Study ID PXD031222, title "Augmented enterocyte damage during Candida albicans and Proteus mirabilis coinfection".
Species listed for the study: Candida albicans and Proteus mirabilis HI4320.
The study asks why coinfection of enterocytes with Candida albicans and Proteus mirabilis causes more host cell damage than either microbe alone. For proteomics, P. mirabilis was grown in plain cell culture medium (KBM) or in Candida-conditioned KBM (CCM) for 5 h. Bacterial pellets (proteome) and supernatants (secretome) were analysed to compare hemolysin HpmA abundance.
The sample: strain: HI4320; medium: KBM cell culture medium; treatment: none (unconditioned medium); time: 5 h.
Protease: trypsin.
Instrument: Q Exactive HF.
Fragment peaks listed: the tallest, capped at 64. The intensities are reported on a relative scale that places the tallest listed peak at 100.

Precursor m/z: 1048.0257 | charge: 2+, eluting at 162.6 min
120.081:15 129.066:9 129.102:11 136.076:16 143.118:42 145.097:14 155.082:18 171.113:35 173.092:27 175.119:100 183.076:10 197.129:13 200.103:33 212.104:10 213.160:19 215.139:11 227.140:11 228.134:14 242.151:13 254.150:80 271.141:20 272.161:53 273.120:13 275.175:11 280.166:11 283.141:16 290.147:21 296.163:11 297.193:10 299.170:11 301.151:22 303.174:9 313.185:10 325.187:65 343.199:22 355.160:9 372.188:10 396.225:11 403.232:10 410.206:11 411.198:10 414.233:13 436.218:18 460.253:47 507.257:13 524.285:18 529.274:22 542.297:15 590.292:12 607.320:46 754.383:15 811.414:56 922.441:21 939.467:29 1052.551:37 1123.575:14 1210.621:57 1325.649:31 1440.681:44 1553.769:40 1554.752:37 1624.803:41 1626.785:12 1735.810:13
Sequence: GLTAQALDDSALQGFFGIDR - 0.99
Formula: C92H143N25O31
Calculated mass: 2094.0382 Da
Precursor mass error: -0.6 ppm
Organism: Proteus mirabilis
Neutral mass: 2094.037 Da
Peaks accounted for: y1 (175.12), b3-H2O (254.15), b4-H2O (325.19), y11 (1210.62), y7 (811.41), b3 (272.16), y4 (460.25), y5 (607.32), y13 (1440.68), a2 (143.12), y15 (1624.80), y14 (1553.77), y9 (1052.55), b2 (171.11), int. AQ (200.10), y12 (1325.65), y8 (939.47), int. TA (173.09), b4 (343.20), int. TAQ (301.15), y2 (290.15), y8-NH3 (922.44), int. AQA (271.14), int. TA-H2O (155.08), b6-H2O (524.29), int. TAQ-H2O (283.14), imm F (120.08), y6 (754.38), b6 (542.30), int. TA-CO (145.10), y10 (1123.58), int. LT-H2O (197.13), int. LTAQ (414.23), y2-NH3 (273.12), int. LQ (242.15), y16-NH3 (1735.81), y5-NH3 (590.29), int. LT (215.14), int. LQG (299.17), int. TAQA (372.19), y3 (403.23), int. QAL (313.19)